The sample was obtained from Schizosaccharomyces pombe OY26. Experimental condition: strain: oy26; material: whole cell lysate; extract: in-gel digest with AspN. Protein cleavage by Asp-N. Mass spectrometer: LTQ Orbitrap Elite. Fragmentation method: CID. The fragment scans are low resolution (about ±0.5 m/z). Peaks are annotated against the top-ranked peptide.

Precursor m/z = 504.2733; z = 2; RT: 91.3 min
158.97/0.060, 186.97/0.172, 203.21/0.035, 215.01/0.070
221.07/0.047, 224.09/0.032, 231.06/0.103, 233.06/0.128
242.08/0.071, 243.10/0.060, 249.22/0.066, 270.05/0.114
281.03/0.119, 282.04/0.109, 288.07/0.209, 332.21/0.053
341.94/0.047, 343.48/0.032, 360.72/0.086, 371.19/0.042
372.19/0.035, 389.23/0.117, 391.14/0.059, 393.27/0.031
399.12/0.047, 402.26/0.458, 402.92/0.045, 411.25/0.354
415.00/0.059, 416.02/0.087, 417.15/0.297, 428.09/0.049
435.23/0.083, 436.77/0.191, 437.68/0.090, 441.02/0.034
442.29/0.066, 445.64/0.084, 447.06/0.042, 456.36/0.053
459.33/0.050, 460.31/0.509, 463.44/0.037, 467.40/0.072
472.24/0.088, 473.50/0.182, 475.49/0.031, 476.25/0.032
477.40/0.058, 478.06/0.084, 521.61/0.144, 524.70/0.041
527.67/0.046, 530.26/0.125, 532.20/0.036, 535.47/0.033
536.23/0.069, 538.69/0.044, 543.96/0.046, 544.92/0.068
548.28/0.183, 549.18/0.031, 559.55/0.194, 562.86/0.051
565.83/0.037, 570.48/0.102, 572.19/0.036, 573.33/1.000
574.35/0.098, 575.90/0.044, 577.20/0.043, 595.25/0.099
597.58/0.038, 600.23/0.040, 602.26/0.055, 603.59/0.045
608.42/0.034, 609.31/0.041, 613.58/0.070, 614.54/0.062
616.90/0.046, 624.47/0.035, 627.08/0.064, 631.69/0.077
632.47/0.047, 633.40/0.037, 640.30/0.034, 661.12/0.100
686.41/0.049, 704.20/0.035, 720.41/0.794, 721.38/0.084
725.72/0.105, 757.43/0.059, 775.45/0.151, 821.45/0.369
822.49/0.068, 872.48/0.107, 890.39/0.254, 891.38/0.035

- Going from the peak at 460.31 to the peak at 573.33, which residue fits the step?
  The residue mass of leucine or isoleucine (L/I) is 113.08, which matches the gap of 113.02.

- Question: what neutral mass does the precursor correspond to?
  1006.532 Da, calculated as (m/z − 1.00728) × 2.

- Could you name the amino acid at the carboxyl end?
  Valine, symbol V.

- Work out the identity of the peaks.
  233.06 y2 +DV, 332.21 y3 +V, 460.31 y4 +K, 573.33 y5 +I, 720.41 y6 +F, 360.72 y6^2, 821.45 y7 +T, 411.25 y7^2, 186.97 b2 +DA, 288.07 b3 +T, 435.23 b4 +F, 548.28 b5 +I, 775.45 b7 +KV, 890.39 b8 +D, 442.29 y4-H2O, 402.26 y7-H2O^2, 270.05 b3-H2O, 417.15 b4-H2O, 530.26 b5-H2O, 757.43 b7-H2O, 872.48 b8-H2O, 158.97 a2, 549.18 b5 iso1, 574.35 y5 iso1, 721.38 y6 iso1, 822.49 y7 iso1, 891.38 b8 iso1

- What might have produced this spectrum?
  DATFIKVDV
Certainty: very strong

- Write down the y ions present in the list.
  y2, y3, y4, y5, y6 and y7.

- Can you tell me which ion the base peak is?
  mz=573.33; ion=y5; description=the last 5 residues (IKVDV), charge 1+